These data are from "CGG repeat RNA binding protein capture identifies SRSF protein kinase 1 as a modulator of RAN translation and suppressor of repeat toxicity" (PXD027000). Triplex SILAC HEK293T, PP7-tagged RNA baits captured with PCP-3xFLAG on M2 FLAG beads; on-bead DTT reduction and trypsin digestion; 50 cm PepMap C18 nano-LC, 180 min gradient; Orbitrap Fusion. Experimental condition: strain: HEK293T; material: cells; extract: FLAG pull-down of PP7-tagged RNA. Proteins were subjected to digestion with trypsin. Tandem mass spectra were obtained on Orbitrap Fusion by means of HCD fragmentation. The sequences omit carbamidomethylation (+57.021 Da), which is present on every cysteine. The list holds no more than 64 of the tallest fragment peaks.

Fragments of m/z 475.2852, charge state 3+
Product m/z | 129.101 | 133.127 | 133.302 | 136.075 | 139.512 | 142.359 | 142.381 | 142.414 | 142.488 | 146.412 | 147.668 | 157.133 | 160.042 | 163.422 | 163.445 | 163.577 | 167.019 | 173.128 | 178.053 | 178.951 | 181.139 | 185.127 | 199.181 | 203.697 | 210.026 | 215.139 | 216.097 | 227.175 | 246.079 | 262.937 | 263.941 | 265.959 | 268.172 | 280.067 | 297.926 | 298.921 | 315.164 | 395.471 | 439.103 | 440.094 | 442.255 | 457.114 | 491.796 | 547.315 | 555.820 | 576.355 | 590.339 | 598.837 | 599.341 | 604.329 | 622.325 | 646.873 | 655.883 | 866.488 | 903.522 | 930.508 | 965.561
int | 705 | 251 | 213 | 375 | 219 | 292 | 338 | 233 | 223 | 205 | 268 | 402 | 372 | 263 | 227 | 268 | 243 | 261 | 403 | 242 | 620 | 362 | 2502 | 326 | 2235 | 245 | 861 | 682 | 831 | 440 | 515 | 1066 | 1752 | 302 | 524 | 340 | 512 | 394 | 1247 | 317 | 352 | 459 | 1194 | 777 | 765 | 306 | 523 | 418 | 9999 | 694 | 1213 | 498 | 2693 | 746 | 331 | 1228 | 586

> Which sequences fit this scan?
LLSQVVR(+6.02)PQESR(+6.02), 99%

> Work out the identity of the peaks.
599.34,y10 2+
655.88,y11 2+
199.18,a2
268.17,y2
622.33,y5
491.80,y8 2+
216.10,SQ internal
547.32,y9-NH3 2+
555.82,y9 2+
866.49,y7-NH3
227.18,b2
181.14,y1
965.56,y8-NH3
590.34,y10-H2O 2+
315.16,SQV internal
646.87,y11-H2O 2+

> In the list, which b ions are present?
b2.

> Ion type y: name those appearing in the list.
y1, y2, y5, y8, y9, y10 and y11.

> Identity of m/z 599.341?
The identity of the m/z 599.341 peak is y10 2+: the last 10 residues (SQVVRPQESR), charge 2+.

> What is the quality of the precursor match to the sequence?
The computed m/z is 475.2855; the error is therefore -0.6 ppm.